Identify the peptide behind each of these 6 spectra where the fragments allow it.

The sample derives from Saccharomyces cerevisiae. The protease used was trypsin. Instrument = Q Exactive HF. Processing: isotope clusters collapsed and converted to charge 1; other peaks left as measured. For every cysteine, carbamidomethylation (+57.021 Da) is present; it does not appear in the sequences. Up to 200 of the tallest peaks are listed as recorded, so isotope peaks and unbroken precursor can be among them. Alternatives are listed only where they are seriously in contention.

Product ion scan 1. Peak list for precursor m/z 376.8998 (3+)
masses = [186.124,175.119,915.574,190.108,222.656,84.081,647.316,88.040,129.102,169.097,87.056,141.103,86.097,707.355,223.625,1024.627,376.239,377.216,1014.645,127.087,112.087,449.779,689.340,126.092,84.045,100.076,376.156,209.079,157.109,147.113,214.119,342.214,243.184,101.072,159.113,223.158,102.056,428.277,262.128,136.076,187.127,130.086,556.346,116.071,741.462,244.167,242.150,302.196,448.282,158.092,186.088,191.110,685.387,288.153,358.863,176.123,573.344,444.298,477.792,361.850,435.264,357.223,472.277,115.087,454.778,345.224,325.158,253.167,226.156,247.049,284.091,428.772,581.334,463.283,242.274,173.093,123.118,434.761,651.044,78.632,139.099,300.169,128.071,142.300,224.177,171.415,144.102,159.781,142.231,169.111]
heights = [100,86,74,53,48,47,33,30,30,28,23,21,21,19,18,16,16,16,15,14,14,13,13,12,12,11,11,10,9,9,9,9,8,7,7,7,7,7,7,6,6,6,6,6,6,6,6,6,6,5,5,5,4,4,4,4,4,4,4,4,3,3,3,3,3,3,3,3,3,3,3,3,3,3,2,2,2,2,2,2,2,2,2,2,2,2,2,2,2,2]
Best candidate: NVSVK(+28.03)EIRR (0.80)
Marked peaks:
- y1, 175.119
- y3++, 222.656
- y4, 573.344
- y7, 915.574
- y8, 1014.645
- b2, 214.119
- b5, 556.346
- b6, 685.387
- b8++, 477.792
- y1-H2O, 157.109
- y1-NH3, 158.092
- y7-NH3++, 449.779
- a1, 87.056
- a2, 186.124
- int SVK(+28.03)E, 472.277
- imm E-H2O, 84.045
- imm L/I, 86.097
- imm E, 102.056
- imm R-NH3, 112.087
- y1 iso1, 176.123
- a2 iso1, 187.127
- y3++ iso1, 223.158

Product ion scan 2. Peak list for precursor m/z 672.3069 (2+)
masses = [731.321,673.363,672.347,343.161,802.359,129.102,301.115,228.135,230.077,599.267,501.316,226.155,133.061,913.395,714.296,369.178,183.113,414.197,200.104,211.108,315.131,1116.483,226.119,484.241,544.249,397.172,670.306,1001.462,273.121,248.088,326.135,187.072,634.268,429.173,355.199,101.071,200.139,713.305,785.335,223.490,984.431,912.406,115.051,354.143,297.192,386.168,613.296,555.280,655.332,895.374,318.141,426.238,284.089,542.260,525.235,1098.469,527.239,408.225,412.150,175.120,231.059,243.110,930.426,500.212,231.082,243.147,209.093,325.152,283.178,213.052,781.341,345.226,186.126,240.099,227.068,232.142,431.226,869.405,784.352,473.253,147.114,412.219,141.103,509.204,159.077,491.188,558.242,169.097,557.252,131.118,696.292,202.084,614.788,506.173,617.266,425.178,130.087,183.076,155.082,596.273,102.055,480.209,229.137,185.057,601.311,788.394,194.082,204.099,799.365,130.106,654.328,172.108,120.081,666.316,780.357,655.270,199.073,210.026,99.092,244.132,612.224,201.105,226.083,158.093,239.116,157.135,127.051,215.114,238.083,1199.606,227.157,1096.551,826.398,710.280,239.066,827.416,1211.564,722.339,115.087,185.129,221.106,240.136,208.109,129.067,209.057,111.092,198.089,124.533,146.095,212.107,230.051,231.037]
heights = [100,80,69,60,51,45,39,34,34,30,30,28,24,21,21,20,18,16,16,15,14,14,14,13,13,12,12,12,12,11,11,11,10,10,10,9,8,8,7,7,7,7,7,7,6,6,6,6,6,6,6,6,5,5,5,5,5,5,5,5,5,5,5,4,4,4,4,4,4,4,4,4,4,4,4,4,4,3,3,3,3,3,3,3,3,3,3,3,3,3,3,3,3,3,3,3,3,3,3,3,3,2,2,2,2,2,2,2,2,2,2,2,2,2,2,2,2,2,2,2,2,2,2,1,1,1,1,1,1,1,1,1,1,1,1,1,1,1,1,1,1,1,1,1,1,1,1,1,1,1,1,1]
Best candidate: LNDAQAPKEEDN (0.99)
Mods: none
Theoretical neutral mass: 1342.6001 Da
Precursor error: -0.6 ppm
Source protein: Immunoglobulin G-binding protein A (spa, P38507)
Protein's organism: Staphylococcus aureus
Residues the ladder does not order: L1-N2
Marked peaks:
- y1, 133.061
- y2, 248.088
- y4, 506.173
- y5, 634.268
- y6, 731.321
- y7, 802.359
- y8, 930.426
- y9, 1001.462
- y10, 1116.483
- b2, 228.135
- b3, 343.161
- b4, 414.197
- b5, 542.260
- b6, 613.296
- b11, 1211.564
- y1-H2O, 115.051
- y2-H2O, 230.077
- y2-NH3, 231.059
- y6-H2O, 713.305
- y6-NH3, 714.296
- y7-H2O, 784.352
- y7-NH3, 785.335
- y8-H2O, 912.406
- y8-NH3, 913.395
- y9-NH3, 984.431
- y10-H2O, 1098.469
- b2-NH3, 211.108
- b3-H2O, 325.152
- b3-NH3, 326.135
- b4-NH3, 397.172
- b5-NH3, 525.235
- b6-NH3, 596.273
- a2, 200.139
- int AP-CO, 141.103
- int DA-CO, 159.077
- int AP, 169.097
- int AQ-CO, 172.108
- int DA, 187.072
- int AQ, 200.104
- int PK, 226.155
- int APK, 297.192
- int NDA, 301.115
- int DAQ, 315.131
- int PKE, 355.199
- int DAQA, 386.168
- int APKE, 426.238
- int NDAQ, 429.173
- int PKEE, 484.241
- int PKEED, 599.267
- imm Q, 101.071
- imm E, 102.055
- int AQ iso1, 201.105
- int PK iso1, 227.157
- b2 iso1, 229.137
- y2-H2O iso1, 231.082

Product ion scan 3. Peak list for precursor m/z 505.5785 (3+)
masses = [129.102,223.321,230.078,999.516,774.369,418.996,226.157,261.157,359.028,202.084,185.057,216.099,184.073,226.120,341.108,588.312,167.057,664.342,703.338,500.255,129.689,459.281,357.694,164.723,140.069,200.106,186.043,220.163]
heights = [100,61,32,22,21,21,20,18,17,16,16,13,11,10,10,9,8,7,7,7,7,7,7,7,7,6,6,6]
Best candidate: NDSQAPKADAQQNK (0.90)
Mods: none
Theoretical neutral mass: 1513.7121 Da
Precursor error: +1.0 ppm
Source protein: Immunoglobulin G-binding protein A (spa, P38507)
Protein's organism: Staphylococcus aureus
Residues the ladder does not order: N1-D2, S3-A5, P6-K7, A10-Q12, N13-K14
Marked peaks:
- y2, 261.157
- y5, 588.312
- y6, 703.338
- y7, 774.369
- y9, 999.516
- b2, 230.078
- y1-H2O, 129.102
- y4-NH3, 500.255
- a2, 202.084

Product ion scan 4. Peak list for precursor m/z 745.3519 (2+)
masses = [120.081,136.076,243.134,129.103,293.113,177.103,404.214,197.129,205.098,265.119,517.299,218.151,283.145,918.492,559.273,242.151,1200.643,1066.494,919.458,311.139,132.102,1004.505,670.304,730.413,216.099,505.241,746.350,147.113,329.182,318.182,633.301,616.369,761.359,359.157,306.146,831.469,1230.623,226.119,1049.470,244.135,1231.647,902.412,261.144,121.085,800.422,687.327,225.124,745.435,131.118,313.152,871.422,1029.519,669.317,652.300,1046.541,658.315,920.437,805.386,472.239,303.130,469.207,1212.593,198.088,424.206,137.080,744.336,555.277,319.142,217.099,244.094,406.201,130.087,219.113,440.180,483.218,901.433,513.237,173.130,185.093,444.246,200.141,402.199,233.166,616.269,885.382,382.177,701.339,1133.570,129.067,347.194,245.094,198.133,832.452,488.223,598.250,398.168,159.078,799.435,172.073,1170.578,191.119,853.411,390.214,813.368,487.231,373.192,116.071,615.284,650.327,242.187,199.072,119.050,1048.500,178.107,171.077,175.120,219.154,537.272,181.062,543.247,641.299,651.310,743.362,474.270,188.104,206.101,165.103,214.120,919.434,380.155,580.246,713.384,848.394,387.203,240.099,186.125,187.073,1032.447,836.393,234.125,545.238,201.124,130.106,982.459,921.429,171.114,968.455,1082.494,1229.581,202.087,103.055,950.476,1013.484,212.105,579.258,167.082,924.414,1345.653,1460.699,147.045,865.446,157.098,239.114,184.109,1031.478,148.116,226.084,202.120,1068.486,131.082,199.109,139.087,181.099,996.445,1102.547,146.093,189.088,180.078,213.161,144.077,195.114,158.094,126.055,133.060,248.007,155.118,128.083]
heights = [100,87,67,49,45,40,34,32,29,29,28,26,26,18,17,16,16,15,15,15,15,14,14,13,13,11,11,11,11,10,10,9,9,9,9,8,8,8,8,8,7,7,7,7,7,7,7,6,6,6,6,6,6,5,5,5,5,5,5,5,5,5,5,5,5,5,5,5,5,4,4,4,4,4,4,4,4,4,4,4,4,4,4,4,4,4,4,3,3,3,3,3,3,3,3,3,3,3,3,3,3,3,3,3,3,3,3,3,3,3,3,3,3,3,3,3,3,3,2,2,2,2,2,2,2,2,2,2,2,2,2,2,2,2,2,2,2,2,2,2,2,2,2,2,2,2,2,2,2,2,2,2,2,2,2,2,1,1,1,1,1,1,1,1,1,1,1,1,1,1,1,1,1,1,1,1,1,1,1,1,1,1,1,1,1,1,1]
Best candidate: FNKDQQSAFYEI (0.99)
Mods: none
Theoretical neutral mass: 1488.6885 Da
Precursor error: +0.5 ppm
Source protein: Immunoglobulin G-binding protein A (spa, P38507)
Protein's organism: Staphylococcus aureus
Residues the ladder does not order: F1-K3
Marked peaks:
- y1, 132.102
- y2, 261.144
- y3, 424.206
- b3, 390.214
- b4, 505.241
- b5, 633.301
- b6, 761.359
- b7, 848.394
- b8, 919.434
- b9, 1066.494
- b10++, 615.284
- y2-H2O, 243.134
- y3-H2O, 406.201
- b2-NH3, 245.094
- b4-H2O, 487.231
- b5-NH3, 616.269
- b9-NH3, 1049.470
- a2, 234.125
- int SAF, 306.146
- int AFY, 382.177
- int FYE, 440.180
- int SAFY, 469.207
- imm F, 120.081
- imm Y, 136.076
- imm F iso1, 121.085
- imm Y iso1, 137.080
- y2-H2O iso1, 244.135

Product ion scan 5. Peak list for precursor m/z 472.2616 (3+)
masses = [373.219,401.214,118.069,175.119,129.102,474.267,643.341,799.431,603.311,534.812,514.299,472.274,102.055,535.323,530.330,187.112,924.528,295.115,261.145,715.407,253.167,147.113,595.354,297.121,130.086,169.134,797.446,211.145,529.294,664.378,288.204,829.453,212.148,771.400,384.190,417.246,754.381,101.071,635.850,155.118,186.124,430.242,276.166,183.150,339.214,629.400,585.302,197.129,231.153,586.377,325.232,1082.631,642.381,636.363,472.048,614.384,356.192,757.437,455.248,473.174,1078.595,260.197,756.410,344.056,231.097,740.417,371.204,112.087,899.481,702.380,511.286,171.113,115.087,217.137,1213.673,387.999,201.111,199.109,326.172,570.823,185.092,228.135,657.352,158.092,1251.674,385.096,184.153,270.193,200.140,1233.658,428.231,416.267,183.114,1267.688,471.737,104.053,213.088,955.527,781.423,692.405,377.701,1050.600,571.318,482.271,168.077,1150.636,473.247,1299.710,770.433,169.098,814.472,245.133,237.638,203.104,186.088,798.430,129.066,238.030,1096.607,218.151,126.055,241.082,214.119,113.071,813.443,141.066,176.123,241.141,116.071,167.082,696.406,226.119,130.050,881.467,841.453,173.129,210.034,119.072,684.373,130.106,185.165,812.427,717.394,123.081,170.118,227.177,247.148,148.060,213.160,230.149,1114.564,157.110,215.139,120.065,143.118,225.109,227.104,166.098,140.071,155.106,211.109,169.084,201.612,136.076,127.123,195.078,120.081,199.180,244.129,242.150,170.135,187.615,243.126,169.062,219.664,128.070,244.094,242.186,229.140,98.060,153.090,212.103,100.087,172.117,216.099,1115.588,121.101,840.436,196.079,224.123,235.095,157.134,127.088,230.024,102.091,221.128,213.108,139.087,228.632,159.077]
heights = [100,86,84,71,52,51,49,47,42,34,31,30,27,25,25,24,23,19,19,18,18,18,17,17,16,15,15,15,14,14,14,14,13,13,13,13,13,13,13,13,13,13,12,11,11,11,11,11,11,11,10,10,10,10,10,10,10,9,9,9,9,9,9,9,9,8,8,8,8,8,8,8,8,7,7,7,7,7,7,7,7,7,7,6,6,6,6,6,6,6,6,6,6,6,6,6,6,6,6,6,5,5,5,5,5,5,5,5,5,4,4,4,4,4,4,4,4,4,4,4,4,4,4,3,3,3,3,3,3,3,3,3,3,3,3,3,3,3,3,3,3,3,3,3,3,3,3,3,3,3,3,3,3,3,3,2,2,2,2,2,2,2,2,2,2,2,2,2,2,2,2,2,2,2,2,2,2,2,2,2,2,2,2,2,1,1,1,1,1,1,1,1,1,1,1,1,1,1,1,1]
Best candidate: LGKTEIQELPER picked at isotope +2 (0.90)
Mods: none
Theoretical neutral mass: 1411.7671 Da
Source protein: tRNA N6-adenosine threonylcarbamoyltransferase, mitochondrial (QRI7, P43122)
Protein's organism: Saccharomyces cerevisiae
Residues the ladder does not order: L1-G2, T4-E5, P10-E11
Marked peaks:
- y1, 175.119
- y3, 401.214
- y3++, 201.111
- y4, 514.299
- y5, 643.341
- y6, 771.400
- y9, 1114.564
- b2, 171.113
- b5, 529.294
- b6, 642.381
- b7, 770.433
- b8, 899.481
- y1-H2O, 157.110
- y1-NH3, 158.092
- y3-NH3, 384.190
- y6-NH3, 754.381
- b5-H2O, 511.286
- b8-H2O, 881.467
- a2, 143.118
- a6, 614.384
- int KTEI, 472.274
- imm Q, 101.071
- imm E, 102.055
- imm R-NH3, 112.087
- b2 iso1, 172.117
- y1 iso1, 176.123
- y3++ iso1, 201.612

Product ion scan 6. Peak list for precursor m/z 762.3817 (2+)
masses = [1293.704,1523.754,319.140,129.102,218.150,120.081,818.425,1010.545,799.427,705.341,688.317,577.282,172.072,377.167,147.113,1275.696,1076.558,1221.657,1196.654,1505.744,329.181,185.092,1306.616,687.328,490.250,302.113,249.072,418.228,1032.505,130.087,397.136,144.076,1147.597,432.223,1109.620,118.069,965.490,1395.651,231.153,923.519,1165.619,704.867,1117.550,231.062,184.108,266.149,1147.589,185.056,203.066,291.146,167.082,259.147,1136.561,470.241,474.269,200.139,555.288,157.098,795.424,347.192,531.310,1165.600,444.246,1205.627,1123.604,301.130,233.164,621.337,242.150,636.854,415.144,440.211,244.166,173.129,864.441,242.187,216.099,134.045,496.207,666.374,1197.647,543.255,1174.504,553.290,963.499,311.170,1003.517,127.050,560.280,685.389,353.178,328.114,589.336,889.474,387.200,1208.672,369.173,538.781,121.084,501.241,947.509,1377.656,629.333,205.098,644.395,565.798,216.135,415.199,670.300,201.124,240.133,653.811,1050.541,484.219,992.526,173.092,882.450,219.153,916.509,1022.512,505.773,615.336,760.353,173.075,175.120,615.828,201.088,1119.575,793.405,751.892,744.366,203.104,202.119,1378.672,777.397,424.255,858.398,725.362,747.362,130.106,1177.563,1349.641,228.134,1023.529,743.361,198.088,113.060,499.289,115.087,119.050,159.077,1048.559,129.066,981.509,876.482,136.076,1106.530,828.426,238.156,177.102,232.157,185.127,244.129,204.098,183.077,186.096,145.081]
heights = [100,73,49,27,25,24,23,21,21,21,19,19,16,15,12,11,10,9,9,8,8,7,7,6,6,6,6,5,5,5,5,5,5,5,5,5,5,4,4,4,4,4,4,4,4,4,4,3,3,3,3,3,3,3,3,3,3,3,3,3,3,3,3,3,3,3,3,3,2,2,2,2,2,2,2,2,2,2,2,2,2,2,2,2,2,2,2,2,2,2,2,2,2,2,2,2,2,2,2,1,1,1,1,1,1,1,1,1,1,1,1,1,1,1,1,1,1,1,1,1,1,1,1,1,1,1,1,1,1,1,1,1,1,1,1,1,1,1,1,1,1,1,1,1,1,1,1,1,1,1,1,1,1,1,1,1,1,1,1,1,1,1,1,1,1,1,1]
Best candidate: DDPSVSKEILAEAK with a sodium ion in place of a proton (+21.982 Da) (unlocalised) (0.90)
Source protein: Immunoglobulin G-binding protein A (spa, P38507)
Protein's organism: Staphylococcus aureus
Marked peaks:
- y1, 147.113
- y2, 218.150
- y3, 347.192
- y4, 418.228
- y5, 531.310
- y6, 644.395
- y7, 795.424
- y8, 923.519
- y9, 1010.545
- y9++, 505.773
- y10, 1109.620
- y11, 1196.654
- y12, 1293.704
- y13++, 704.867
- b2, 231.062
- b3, 328.114
- b4, 415.144
- b10, 1106.530
- b11, 1177.563
- b12, 1306.616
- b12++, 653.811
- b13, 1377.656
- y1-H2O, 129.102
- y1-NH3, 130.087
- y2-H2O, 200.139
- y2-NH3, 201.124
- y3-H2O, 329.181
- y12-H2O, 1275.696
- b4-H2O, 397.136
- b5-H2O, 496.207
- a2, 203.066
- prec, 1523.754
- int PSVSK, 499.289
- y1-H2O iso1, 130.106
- y2 iso1, 219.153
- y11 iso1, 1197.647